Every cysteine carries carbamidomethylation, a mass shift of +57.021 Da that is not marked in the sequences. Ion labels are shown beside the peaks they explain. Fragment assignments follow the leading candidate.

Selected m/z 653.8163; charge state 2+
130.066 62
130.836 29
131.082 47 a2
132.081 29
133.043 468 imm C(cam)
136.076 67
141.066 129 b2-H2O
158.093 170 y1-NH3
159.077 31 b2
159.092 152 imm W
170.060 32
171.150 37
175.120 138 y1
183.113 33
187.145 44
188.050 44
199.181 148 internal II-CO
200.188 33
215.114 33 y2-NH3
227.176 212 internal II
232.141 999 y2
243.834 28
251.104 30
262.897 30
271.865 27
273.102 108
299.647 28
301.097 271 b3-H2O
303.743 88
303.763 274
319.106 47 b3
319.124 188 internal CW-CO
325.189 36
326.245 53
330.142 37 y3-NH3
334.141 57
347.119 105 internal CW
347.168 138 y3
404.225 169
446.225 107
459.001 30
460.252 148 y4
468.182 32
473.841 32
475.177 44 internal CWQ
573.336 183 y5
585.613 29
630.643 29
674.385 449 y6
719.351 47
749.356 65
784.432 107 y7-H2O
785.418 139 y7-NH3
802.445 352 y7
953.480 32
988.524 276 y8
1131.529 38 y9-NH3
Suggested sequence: GTCWQTIIDGR (very high, 99%)
PTMs: only the fixed ones; Formula: C55H87N17O18S; Mass error: +3.4 ppm; Matched intensity: 74%; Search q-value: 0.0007; Species: Equus caballus; Precursor neutral mass: 1305.618 Da; Order not shown by the fragments: G1-T2

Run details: Organism(s): Equus caballus. Conditions of this sample: material: dental pulp of cheek tooth; extract: guanidine hydrochloride extract. Proteins were proteolysed with trypsin. Run on Q Exactive HF.